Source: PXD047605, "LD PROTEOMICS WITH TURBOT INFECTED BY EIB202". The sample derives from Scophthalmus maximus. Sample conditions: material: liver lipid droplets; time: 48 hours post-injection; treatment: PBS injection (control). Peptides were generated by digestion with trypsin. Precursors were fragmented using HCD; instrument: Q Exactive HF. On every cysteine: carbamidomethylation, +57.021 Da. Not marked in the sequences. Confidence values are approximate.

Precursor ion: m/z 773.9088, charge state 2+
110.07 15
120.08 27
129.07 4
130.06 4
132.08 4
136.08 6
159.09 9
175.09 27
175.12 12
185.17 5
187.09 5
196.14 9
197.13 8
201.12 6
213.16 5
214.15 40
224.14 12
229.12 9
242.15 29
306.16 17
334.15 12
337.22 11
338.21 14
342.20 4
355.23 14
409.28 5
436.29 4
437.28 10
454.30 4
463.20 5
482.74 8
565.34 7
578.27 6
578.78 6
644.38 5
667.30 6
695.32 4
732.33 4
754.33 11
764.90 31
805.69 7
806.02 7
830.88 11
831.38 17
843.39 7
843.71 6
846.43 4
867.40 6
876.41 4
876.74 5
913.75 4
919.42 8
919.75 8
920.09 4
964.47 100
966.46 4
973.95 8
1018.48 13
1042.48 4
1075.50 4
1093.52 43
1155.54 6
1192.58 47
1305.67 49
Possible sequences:
  QIIVEPLSFSEER: 99%
Error: -0.5 ppm
Bonds covered: 7 of 12
Assigned peaks:
| m/z | ion |
|---|---|
| 120.08 | immonium F |
| 175.12 | y1 |
| 185.17 | internal-IV-28 |
| 201.12 | internal-LS |
| 213.16 | internal-IV |
| 214.15 | a2 |
| 224.14 | b2-18 |
| 229.12 | internal-VE |
| 242.15 | b2 |
| 337.22 | b3-18 |
| 338.21 | b3-17 |
| 342.20 | internal-IVE |
| 355.23 | b3 |
| 436.29 | b4-18 |
| 437.28 | b4-17 |
| 454.30 | b4 |
| 482.74 | y8^2 |
| 565.34 | b5-18 |
| 667.30 | y5 |
| 754.33 | y6 |
| 764.90 | precursor-18^2 |
| 964.47 | y8 |
| 1075.50 | y9-18 |
| 1093.52 | y9 |
| 1192.58 | y10 |
| 1305.67 | y11 |
Likely co-fragmented peptide: FWEVISDEHGIDPTGSYHGDSDLQLDR/4 at m/z 772.85, with b2 334.15, b3 463.20, y7 846.43, y9 1018.48, y10 1155.54